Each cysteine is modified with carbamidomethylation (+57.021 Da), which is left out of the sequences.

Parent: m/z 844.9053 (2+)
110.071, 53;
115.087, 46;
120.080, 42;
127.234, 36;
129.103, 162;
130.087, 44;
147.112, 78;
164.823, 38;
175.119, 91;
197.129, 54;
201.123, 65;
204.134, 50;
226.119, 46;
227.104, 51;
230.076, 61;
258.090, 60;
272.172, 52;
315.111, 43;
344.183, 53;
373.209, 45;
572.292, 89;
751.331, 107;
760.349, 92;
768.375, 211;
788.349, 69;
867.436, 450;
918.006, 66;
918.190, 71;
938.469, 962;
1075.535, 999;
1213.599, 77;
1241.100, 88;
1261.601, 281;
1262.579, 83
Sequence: LGPCWHAVMTTYPR (high)
PTMs: only the fixed ones
Molecular formula: C76H113N21O19S2
Error: -0.2 ppm
Peak identities: 110.071 imm. H; 175.119 y1; 258.090 PC internal; 272.172 y2; 315.111 GPC internal; 751.331 b6; 768.375 y6; 788.349 y13 2+; 867.436 y7; 938.469 y8; 1075.535 y9; 1261.601 y10

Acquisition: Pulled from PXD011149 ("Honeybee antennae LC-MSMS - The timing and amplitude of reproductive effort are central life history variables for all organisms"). The sample derives from Apis mellifera. The study asks why honey bees selected for royal jelly production raise far more queens, focusing on sensory differences in nurse bees. Antennal proteomes of nurse bees from unselected Italian bees and royal jelly bees (3 colonies each) were compared by label-free quantification. Digest: trypsin. The spectra were recorded on Q Exactive.